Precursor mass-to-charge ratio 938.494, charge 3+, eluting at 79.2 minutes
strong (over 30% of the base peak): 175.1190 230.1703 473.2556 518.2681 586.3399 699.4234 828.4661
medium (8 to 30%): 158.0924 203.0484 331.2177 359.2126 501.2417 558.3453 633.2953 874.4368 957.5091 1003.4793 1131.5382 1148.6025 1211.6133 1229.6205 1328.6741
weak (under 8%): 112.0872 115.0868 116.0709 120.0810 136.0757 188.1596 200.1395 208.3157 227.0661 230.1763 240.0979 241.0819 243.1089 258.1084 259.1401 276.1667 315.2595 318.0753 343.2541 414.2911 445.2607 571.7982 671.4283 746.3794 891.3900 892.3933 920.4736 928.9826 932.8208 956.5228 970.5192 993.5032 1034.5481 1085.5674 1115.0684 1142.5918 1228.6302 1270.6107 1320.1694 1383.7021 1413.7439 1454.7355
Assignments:
175.1190 y1+ +R
276.1667 y2+ +T
518.2681 y4+ +NQ
633.2953 y5+ +D
746.3794 y6+ +I
874.4368 y7+ +Q
1003.4793 y8+ +E
1131.5382 y9+ +Q
928.9826 y16++
993.5032 y17++ +E
359.2126 b1+ +[TMT6plex]-E
473.2556 b2+ +N
586.3399 b3+ +L
699.4234 b4+ +L
828.4661 b5+ +E
957.5091 b6+ +E
1085.5674 b7+ +Q
1142.5918 b8+ +G
1229.6205 b9+ +S
1413.7439 b11+ +IA
970.5192 b15++
1034.5481 b16++ +Q
1148.6025 b18++ +ID
1320.1694 b21++ +NQT
158.0924 y1-NH3+
259.1401 y2-NH3+
501.2417 y4-NH3+
1270.6107 y10-NH3+
1383.7021 y11-NH3+
1454.7355 y12-NH3+
920.4736 y16-NH3++
1211.6133 b9-H2O+
331.2177 a1+
445.2607 a2+
558.3453 a3+
671.4283 a4+
932.8208 precursor-NH3+++
240.0979 int(EQ-H2O)
243.1089 int(NQ)
258.1084 int(EQ)
112.0872 Imm-R-NH3
230.1703 whole tag
Proposed peptide: [TMT6plex]-ENLLEEQGSIALRQEQIDNQTR
How sure: 99%
Other contenders: none found
PTMs: a TMT 6/10/11-plex tag on the N-terminus
Elemental formula: C114[13C]4H198N35[15N]O43
Bonds covered: 18 of 21
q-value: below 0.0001
Stretches of unproven order: I10-A11, L12-R13, N19-Q20

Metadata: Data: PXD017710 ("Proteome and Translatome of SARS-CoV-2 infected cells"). Sample: Homo sapiens. Recorded for this sample: run type: fraction series; material: cells; fraction: 2. The digesting enzyme was trypsin. Recorded with HCD fragmentation (instrument: Q Exactive HF).